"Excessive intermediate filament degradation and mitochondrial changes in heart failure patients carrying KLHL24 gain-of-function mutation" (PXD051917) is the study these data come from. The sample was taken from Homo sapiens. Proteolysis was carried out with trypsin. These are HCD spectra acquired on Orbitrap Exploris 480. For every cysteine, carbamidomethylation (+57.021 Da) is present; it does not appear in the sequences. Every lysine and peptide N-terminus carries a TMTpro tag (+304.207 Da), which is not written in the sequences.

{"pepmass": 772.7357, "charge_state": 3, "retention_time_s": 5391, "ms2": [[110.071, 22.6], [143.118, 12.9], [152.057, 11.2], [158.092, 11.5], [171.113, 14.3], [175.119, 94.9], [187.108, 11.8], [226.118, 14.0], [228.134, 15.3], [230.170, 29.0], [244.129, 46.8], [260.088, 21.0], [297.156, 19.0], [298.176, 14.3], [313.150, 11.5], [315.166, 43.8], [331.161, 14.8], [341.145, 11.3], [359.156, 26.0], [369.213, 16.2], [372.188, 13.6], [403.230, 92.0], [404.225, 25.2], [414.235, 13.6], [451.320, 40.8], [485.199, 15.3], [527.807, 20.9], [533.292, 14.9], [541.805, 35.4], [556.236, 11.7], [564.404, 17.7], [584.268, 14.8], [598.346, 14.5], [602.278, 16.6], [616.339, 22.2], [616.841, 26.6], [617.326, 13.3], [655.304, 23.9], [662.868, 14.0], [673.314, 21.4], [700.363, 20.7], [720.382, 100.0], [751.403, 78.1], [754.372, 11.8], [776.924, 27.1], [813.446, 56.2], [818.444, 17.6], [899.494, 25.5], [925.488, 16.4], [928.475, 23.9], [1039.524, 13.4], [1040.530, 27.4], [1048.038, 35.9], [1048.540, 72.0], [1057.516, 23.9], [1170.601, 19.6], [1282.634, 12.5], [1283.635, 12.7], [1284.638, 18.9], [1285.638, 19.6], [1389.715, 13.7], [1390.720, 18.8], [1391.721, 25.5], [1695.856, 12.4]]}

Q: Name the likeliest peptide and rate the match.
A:
1. HRLQNEIEDLM[Oxidation]VDVER [high, 99%]

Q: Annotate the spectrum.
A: b9 2+ 720.382, y1 175.119, y3 403.230, precursor-CH4SO 3+ 751.403, y7-CH4SO 813.446, b6 2+ 541.805, b10 2+ 776.924, y9-CH4SO 1057.516, y8-CH4SO 928.475, imm H 110.071, y11-H2O 2+ 673.314, y6-CH4SO 700.363, y10-CH4SO 1170.601, b6-NH3 2+ 533.292, b7 2+ 598.346, b8 2+ 662.868, y5 617.326, y1-NH3 158.092